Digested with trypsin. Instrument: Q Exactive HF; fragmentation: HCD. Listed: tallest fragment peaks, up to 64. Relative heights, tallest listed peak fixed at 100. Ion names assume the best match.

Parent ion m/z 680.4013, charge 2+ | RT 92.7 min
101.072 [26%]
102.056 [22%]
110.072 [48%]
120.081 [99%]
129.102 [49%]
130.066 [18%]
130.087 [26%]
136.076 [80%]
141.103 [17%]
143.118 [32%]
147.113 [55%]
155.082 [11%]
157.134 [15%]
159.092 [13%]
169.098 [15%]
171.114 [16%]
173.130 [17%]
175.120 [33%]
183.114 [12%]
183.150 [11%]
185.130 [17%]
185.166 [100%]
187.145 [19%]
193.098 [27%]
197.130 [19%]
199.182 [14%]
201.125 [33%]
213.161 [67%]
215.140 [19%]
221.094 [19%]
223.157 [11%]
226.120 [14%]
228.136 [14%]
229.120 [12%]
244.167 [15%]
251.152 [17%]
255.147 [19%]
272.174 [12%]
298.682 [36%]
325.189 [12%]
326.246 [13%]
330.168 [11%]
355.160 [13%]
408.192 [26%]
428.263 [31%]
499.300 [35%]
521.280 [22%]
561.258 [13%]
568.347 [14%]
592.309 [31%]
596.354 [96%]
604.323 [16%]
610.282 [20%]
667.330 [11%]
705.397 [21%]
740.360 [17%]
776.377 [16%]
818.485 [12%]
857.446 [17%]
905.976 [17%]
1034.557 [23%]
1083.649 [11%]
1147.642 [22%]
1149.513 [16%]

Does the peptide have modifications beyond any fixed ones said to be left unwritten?
Yes. Modification list: oxidation on M10.

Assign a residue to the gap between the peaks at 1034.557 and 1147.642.
The residue mass of leucine or isoleucine (L/I) is 113.084, which matches the gap of 113.085.

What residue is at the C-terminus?
Lysine, i.e. K.

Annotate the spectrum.
147.113 = y(1) +K, 408.192 = y(3) +M(ox)N, 521.280 = y(4) +I, 592.309 = y(5) +A, 705.397 = y(6) +L, 818.485 = y(7) +L, 1034.557 = y(9) +SE, 1147.642 = y(10) +L, 213.161 = b(2) +LV, 326.246 = b(3) +L, 129.102 = y(1)-H2O, 130.087 = y(1)-NH3, 1083.649 = y(10)-CH4SO, 185.166 = a(2), 330.168 = int(LSE), 102.056 = E immonium

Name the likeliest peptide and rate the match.
LVLSELLAIM(ox)NK
Probability: 99%